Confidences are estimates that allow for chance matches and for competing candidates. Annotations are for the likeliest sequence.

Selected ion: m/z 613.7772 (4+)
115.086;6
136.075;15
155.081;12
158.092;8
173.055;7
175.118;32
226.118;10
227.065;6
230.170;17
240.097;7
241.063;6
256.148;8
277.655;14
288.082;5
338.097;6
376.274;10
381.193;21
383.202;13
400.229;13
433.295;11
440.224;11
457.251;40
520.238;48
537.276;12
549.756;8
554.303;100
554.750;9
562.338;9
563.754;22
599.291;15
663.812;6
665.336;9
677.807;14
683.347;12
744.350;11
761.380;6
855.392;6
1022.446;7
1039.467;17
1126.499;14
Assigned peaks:
- 175.118: y_1
- 400.229: y_3
- 457.251: y_4
- 554.303: y_5
- 277.655: y_5 2+
- 683.347: y_6
- 855.392: y_8
- 761.380: b_4
- 381.193: b_4 2+
- 1039.467: b_6
- 520.238: b_6 2+
- 1126.499: b_7
- 563.754: b_7 2+
- 677.807: b_9 2+
- 158.092: y_1-NH3
- 383.202: y_3-NH3
- 440.224: y_4-NH3
- 537.276: y_5-NH3
- 665.336: y_6-H2O
- 744.350: b_4-NH3
- 1022.446: b_6-NH3
- 554.750: b_7-H2O 2+
- 155.081: int. PG
- 173.055: int. DG
- 226.118: int. PQ
- 288.082: int. DGD
- 136.075: immonium Y
- 230.170: intact tag
First choice: [+229.1629]-MREDYDSVEQDGDEPGPQR 0.99
Mods: a TMT 6/10/11-plex tag on the N-terminus | Matched intensity: 84% | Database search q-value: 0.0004 | Source protein: RNA-binding protein 8A (RBM8A, Q9Y5S9) | Residues: 50-68 | Measured neutral mass: 2451.080 Da | Residues the ladder does not order: M1-D4, Y5-D6, V8-E9, Q10-D11, G12-D13, P17-Q18

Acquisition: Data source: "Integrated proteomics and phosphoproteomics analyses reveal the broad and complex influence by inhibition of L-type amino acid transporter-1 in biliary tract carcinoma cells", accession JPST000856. Organism: Homo sapiens. Experimental condition: strain: KKU-100; material: biliary tract cancer cells; extract: whole proteome. Proteolytic enzyme: trypsin. What were the spectra measured on? Q Exactive.